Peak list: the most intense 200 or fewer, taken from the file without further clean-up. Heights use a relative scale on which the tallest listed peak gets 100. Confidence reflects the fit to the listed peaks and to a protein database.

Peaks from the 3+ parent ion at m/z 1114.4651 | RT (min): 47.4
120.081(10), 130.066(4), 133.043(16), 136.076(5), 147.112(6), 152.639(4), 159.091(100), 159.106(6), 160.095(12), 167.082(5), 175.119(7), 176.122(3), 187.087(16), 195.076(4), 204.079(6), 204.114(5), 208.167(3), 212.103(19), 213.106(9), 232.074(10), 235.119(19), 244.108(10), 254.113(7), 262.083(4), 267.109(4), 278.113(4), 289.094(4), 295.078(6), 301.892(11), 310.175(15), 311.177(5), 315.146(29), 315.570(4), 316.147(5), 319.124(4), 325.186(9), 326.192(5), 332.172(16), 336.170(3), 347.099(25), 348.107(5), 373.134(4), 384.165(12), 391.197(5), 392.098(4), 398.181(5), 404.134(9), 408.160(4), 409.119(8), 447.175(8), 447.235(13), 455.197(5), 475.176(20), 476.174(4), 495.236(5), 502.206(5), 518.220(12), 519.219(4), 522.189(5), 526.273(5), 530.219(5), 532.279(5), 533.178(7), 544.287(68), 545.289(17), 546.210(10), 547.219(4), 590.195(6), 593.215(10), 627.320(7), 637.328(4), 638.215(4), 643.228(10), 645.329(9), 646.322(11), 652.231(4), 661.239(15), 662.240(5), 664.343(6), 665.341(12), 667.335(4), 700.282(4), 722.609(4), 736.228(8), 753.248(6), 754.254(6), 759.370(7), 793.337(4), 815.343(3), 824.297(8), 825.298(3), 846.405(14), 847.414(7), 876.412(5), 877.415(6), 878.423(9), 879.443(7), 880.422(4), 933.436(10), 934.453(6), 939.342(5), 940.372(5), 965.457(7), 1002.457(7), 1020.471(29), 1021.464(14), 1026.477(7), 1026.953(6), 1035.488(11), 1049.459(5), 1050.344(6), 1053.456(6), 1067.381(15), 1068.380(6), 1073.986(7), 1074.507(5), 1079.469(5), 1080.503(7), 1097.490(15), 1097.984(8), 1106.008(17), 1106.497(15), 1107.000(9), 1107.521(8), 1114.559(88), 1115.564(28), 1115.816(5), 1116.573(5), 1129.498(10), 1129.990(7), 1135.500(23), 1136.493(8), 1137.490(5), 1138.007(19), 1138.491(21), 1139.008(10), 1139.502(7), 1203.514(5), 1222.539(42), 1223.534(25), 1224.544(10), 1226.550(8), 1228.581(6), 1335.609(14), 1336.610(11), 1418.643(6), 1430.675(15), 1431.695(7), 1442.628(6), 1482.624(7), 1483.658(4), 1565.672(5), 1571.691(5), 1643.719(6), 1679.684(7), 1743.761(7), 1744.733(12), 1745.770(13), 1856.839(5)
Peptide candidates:
1. AGWC(cam)ADYNEPSSFLNM(ox)M(ox)LSDSSSNTPHYK, probability 0.99
Modifications: carbamidomethylation on C4, oxidation on M16 and oxidation on M17 | Monoisotopic mass: 3340.3747 Da | Mass error: -0.4 ppm | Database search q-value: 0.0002 | Precursor neutral mass: 3340.373 Da | Order not shown by the fragments: A1-W3, N8-E9, P10-S12
Annotation:
immonium F	120.081
immonium C(cam)	133.043
immonium Y	136.076
y1	147.112
immonium W	159.091
immonium W 13C	160.095
int. C(cam)A-CO	204.079
int. C(cam)A	232.074
int. PH	235.119
int. GW	244.108
int. NM(ox)	262.083
int. YN	278.113
int. M(ox)M(ox)	295.078
y2	310.175
y2 13C	311.177
b3	315.146
int. LSD	316.147
int. C(cam)AD	347.099
int. PHY	398.181
int. M(ox)M(ox)L	408.160
int. NM(ox)M(ox)	409.119
y3	447.235
b4	475.176
a5	518.220
a5 13C	519.219
y4-H2O	526.273
int. PSSFL	532.279
int. WC(cam)AD	533.178
y4	544.287
y4 13C	545.289
b5	546.210
y5-H2O	627.320
b6-H2O	643.228
y5	645.329
int. PSSFLN	646.322
b6	661.239
b6 13C	662.240
y6	759.370
y14++	815.343
b7	824.297
b7 13C	825.298
y7	846.405
y7 13C	847.414
y8	933.436
y17++	1002.457
y9	1020.471
b9-NH3	1050.344
b9	1067.381
b9 13C	1068.380
y20-CH4SO++	1106.008
y20-NH3++	1129.498
y20-NH3++ 13C	1129.990
y10	1135.500
y20++	1138.007
y11	1222.539
y11 13C	1223.534
y11 13C2	1224.544
y12	1335.609
y12 13C	1336.610
y13-CH4SO	1418.643
y13	1482.624
y15	1743.761
y16	1856.839

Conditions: Digestion of the proteins employed trypsin. The instrument in this experiment was Q Exactive; ions were fragmented by HCD.